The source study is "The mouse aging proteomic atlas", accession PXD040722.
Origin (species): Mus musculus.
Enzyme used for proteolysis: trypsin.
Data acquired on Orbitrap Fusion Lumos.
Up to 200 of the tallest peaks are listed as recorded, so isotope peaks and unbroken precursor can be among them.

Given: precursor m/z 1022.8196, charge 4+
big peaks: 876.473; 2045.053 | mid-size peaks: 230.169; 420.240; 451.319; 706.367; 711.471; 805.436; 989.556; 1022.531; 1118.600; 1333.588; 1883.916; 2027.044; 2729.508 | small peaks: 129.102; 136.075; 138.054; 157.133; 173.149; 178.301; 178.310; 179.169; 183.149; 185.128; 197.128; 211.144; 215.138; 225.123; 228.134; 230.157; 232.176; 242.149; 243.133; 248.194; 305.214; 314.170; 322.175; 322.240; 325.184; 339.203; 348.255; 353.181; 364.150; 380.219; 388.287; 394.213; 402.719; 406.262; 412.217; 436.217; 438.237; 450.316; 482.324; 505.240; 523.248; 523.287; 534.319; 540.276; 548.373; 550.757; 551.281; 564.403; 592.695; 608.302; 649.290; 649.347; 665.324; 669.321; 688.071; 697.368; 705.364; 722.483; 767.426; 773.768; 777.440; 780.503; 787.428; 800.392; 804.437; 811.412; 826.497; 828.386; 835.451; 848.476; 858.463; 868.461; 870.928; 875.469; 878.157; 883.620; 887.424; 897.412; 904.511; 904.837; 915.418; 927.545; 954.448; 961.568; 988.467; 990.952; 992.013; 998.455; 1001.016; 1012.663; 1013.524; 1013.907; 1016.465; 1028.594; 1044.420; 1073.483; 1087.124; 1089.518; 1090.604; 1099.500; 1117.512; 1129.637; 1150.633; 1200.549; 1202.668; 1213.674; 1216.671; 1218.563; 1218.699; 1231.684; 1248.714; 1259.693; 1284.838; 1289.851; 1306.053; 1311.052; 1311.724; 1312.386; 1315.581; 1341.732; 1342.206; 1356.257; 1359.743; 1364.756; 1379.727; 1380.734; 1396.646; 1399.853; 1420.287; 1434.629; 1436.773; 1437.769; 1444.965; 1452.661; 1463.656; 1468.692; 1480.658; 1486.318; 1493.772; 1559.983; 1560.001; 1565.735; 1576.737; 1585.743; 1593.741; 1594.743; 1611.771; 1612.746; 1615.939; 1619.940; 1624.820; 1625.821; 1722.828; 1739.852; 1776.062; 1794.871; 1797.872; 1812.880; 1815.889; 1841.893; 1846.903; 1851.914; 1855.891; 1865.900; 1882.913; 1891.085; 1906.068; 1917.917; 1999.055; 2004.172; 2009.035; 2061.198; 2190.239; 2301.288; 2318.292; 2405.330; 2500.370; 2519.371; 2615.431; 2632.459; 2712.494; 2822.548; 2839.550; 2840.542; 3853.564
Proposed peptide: [TMTpro]-TQDGVALEIQPLNSQEGLDSEDK[TMTpro]EK[TMTpro]K[TMTpro]
Match confidence: firm, 99%
Next best: none
Mods: a TMTpro tag on the N-terminus, a TMTpro tag on K23, a TMTpro tag on K25 and a TMTpro tag on K26
Molecular formula: C152[13C]28H299N37[15N]8O60
Calculated monoisotopic mass: 4087.2431 Da
Precursor mass error: +1.5 ppm
Explained intensity: 36%
Source protein: Plasma membrane calcium-transporting ATPase 4 (Atp2b4, Q6Q477)
Residues: 316-341
Neutral mass: 4087.249 Da
Residues whose order the peaks leave open: S20-E21
Assignments:
876.473 → b6
451.319 → y1
805.436 → b5
1118.600 → b8
706.367 → b4
989.556 → b7
2729.508 → y16
305.214 → tag ion
1231.684 → b9
777.440 → a5
649.347 → b3
1359.743 → b10
1776.062 → y7
2519.371 → y14
1444.965 → y4
2061.198 → y10
2190.239 → y11
2712.494 → y16-NH3
2405.330 → y13
314.170 → internal ALE
534.319 → b2
883.620 → y2
406.262 → b1
1891.085 → y8
2840.542 → y17-H2O iso1
325.184 → internal PLN
2318.292 → y12
858.463 → b6-H2O
1090.604 → a8
1012.663 → y3
2301.288 → y12-NH3
2632.459 → y15
2839.550 → y17-H2O
1356.257 → y16-H2O^2
412.217 → internal PLNS
669.321 → internal PLNSQE
2004.172 → y9
848.476 → a6
961.568 → a7
780.503 → y5^2
339.203 → internal IQP
592.695 → y7^3
878.157 → y15^3
1213.674 → b9-H2O
540.276 → internal PLNSQ
787.428 → b5-H2O
2615.431 → y15-NH3
1341.732 → b10-H2O
1420.287 → y17-H2O^2
1559.983 → y5
228.134 → internal GVA
482.324 → y4^3